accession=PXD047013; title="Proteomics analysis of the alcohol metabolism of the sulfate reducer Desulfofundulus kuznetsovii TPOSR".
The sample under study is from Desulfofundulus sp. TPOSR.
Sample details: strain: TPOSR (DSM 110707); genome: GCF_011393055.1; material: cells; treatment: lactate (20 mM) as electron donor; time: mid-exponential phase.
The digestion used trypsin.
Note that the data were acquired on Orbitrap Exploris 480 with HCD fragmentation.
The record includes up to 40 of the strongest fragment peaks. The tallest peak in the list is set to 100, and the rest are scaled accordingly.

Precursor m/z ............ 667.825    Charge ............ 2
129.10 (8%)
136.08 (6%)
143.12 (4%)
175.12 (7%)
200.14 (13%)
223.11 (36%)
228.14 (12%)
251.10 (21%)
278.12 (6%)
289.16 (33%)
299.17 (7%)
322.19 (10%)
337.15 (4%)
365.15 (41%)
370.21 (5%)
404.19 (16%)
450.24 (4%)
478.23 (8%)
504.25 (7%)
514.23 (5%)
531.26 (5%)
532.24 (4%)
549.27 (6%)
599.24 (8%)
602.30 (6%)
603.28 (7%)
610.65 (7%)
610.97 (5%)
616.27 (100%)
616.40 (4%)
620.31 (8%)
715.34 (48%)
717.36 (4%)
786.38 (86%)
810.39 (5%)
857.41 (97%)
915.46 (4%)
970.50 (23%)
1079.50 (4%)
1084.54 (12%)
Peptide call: SYNLAAVPDDNR (prob. 0.99)
Mods: none
Formula: C56H87N17O21
Calculated mass: 1333.6262 Da
Explained intensity: 91%
Bond coverage: 9 of 11
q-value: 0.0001
Neutral mass: 1333.635 Da
Peak annotations:
  136.08 imm. Y
  175.12 y_1
  200.14 internal NL-CO
  223.11 a_2
  228.14 internal NL
  251.10 b_2
  278.12 internal YN
  289.16 y_2
  299.17 internal NLA
  337.15 a_3
  365.15 b_3
  370.21 internal NLAA
  404.19 y_3
  450.24 a_4
  478.23 b_4
  531.26 b_5-H2O
  532.24 b_5-NH3
  549.27 b_5
  599.24 y_5-NH3
  602.30 b_6-H2O
  603.28 b_6-NH3
  616.27 y_5
  620.31 b_6
  715.34 y_6
  786.38 y_7
  857.41 y_8
  970.50 y_9
  1084.54 y_10